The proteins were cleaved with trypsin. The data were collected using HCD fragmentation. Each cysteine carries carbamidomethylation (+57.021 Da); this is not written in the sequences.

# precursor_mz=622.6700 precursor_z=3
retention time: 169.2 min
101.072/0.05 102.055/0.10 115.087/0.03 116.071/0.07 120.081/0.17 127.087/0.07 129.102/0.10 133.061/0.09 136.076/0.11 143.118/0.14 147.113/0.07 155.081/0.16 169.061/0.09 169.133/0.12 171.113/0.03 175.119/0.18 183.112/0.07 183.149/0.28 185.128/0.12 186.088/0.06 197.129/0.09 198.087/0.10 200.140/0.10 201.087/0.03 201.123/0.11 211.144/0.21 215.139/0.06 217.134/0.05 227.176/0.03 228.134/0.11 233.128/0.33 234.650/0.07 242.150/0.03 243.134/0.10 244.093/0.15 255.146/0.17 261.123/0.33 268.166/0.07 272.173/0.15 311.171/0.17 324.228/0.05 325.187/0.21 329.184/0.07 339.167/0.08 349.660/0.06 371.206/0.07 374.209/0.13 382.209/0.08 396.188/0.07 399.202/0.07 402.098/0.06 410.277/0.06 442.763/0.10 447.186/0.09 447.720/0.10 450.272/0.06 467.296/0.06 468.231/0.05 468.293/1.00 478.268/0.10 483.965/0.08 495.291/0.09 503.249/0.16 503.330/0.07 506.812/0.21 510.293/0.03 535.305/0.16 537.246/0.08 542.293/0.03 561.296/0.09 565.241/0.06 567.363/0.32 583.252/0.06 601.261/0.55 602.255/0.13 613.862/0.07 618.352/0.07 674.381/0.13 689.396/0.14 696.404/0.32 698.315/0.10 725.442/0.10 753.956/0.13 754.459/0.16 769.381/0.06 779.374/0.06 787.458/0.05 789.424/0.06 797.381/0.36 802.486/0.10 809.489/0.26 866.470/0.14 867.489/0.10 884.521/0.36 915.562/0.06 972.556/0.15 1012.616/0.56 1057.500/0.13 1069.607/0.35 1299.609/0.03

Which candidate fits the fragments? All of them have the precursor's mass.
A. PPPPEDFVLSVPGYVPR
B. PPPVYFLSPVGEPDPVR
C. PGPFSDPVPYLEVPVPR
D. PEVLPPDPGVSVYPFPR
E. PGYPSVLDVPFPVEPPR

The peptide is PGPFSDPVPYLEVPVPR (C).

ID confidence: 90%
Ions assigned: 175.119 -> y1 +R | 272.173 -> y2 +P | 468.293 -> y4 +PV | 234.650 -> y4++ | 567.363 -> y5 +V | 696.404 -> y6 +E | 809.489 -> y7 +L | 972.556 -> y8 +Y | 1069.607 -> y9 +P | 535.305 -> y9++ | 155.081 -> b2 +PG | 399.202 -> b4 +PF | 601.261 -> b6 +SD | 698.315 -> b7 +P | 797.381 -> b8 +V | 1057.500 -> b10 +PY | 255.146 -> y2-NH3 | 478.268 -> y8-NH3++ | 583.252 -> b6-H2O | 779.374 -> b8-H2O | 127.087 -> a2 | 371.206 -> a4 | 374.209 -> internal-PYL | 447.186 -> internal-PFSD | 503.249 -> internal-PYLE | 102.055 -> Imm-E | 120.081 -> Imm-F | 136.076 -> Imm-Y